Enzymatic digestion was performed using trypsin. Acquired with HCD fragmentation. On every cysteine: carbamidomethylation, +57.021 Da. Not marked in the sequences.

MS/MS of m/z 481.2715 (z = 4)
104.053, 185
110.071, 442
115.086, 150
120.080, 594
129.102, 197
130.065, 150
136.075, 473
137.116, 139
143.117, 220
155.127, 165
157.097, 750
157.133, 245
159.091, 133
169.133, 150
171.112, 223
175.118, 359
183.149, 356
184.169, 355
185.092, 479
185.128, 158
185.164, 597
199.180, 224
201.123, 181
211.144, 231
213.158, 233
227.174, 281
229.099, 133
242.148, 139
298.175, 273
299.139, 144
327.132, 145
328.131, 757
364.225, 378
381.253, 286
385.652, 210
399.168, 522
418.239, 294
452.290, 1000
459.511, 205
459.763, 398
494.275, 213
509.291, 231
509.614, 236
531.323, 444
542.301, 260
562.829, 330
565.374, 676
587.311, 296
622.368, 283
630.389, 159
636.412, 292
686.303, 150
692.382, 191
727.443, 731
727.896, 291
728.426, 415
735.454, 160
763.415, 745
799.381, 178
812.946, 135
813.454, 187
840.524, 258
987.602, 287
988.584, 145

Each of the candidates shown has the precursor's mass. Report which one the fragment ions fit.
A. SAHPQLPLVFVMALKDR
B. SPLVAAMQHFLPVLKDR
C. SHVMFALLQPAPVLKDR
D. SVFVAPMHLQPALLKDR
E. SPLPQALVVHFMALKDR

B fits best.

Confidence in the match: 0.99
Fragment ions: imm(M) 104.053 | imm(H) 110.071 | imm(F) 120.080 | a(2) 157.097 | y(1) 175.118 | b(2) 185.092 | int. VAA 242.148 | b(3) 298.175 | y(6)++ 364.225 | y(3) 418.239 | y(16)++++ 459.511 | y(16)++++ M+1 459.763 | y(4) 531.323 | y(14)+++ 542.301 | y(9)++ 562.829 | y(5) 630.389 | y(11)++ 692.382 | y(6) 727.443 | y(12)++ 727.896 | y(13)++ 763.415 | y(14)++ 812.946 | y(14)++ M+1 813.454 | y(7) 840.524 | y(8) 987.602